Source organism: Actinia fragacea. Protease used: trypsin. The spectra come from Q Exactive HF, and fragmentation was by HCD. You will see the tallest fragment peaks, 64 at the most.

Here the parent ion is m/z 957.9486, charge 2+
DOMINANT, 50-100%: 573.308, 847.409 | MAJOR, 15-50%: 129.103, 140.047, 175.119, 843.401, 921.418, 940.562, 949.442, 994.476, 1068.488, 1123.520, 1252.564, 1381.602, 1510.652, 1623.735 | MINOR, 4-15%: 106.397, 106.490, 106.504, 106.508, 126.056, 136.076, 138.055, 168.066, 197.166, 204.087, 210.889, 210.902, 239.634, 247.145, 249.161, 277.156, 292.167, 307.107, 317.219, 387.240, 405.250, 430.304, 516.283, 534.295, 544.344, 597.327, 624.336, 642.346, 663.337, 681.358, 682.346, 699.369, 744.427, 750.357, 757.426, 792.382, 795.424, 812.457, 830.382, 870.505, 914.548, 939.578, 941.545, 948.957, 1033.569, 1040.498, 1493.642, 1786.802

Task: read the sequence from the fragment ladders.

Taking the precursor at m/z 957.9486 with its charge of 2+, we get a neutral mass of 1913.883 Da.

y ladder, starting at 19.018 for water plus a proton, read from the C-terminus:
y1 175.119: +156.101 = R
y ion 750.357: +575.238 = a gap, not read here
y ion 847.409: +97.052 = P
y ion 994.476: +147.067 = F
y ion 1123.520: +129.044 = E
y ion 1252.564: +129.044 = E
y ion 1381.602: +129.038 = E
y ion 1510.652: +129.050 = E
y ion 1623.735: +113.083 = L/I
y ion 1786.802: +163.067 = Y
Subtract the last y ion from the whole peptide (MH+): 128.09 = K

The b ions, taken from the N-terminus, build up from a proton (1.007):
b2 292.167: +291.160 = possibly K + Y (order not shown)
b3 405.250: +113.083 = L/I
b4 534.295: +129.045 = E
b5 663.337: +129.042 = E
b6 792.382: +129.045 = E
b7 921.418: +129.036 = E
b8 1068.488: +147.070 = F

These singly charged ions give only part of the sequence: KYLEEEEFP[gap 575.238]R. L stands for leucine or isoleucine, which have the same mass.

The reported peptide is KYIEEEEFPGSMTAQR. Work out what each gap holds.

GSMTAQ weighs 575.237, for the gap of 575.238.
The peptide's calculated mass is 1913.883 Da.

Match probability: 99%
Assigned peaks: {"847.41": "y8", "1510.65": "y13", "994.48": "y9", "1252.56": "y11", "1123.52": "y10", "1623.74": "y14", "1381.60": "y12", "175.12": "y1", "921.42": "b7", "1068.49": "b8", "949.44": "precursor-NH3++", "405.25": "b3", "292.17": "b2", "1786.80": "y15", "249.16": "internal YI-CO", "136.08": "imm(Y)", "1040.50": "a8", "516.28": "b4-H2O", "387.24": "b3-H2O", "663.34": "b5", "792.38": "b6", "534.30": "b4", "750.36": "y7", "277.16": "internal YI", "830.38": "y8-NH3"}